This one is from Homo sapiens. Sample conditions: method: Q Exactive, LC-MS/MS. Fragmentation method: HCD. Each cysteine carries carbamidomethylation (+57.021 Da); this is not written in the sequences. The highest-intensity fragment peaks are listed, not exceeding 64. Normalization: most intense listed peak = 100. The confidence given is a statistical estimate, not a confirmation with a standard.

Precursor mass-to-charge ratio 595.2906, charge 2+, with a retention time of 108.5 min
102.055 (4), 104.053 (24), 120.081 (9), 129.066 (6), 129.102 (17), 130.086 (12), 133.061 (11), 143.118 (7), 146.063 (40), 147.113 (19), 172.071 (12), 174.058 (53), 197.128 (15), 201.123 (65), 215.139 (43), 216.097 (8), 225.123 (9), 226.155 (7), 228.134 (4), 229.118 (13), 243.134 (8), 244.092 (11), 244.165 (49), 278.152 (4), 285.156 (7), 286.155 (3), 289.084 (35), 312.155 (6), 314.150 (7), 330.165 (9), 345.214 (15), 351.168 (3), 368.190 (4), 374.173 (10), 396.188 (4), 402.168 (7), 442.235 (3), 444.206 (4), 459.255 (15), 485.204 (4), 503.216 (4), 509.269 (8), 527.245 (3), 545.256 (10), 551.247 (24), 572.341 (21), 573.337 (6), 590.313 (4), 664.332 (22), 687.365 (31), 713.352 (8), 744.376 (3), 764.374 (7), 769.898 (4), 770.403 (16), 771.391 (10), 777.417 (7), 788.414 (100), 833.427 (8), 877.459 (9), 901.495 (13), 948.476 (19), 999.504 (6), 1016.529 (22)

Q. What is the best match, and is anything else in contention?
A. [Acetyl]-MDITDINTPK (very strong, 99%)

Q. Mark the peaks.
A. y7 788.41, internal-DI-CO 201.12, b1 174.06, y2 244.17, internal-IT 215.14, a1 146.06, b2 289.08, y6 687.37, imm. M 104.05, y9 1016.53, y5 572.34, y1 147.11, y1-H2O 129.10, y7-H2O 770.40, y3 345.21, y4 459.26, internal-IT-H2O 197.13, y8 901.50, internal-DI 229.12, y1-NH3 130.09, y7-NH3 771.39, a3 374.17, internal-DIT 330.17, internal-NT 216.10, b3 402.17, y2-H2O 226.16, y9-NH3 999.50, internal-DIT-H2O 312.16, internal-IN 228.13, b4 503.22, internal-TDIN 444.21, b4-H2O 485.20

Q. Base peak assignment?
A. The ion y7 gives the peak at m/z 788.414; it corresponds to the last 7 residues (TDINTPK), charge 1+.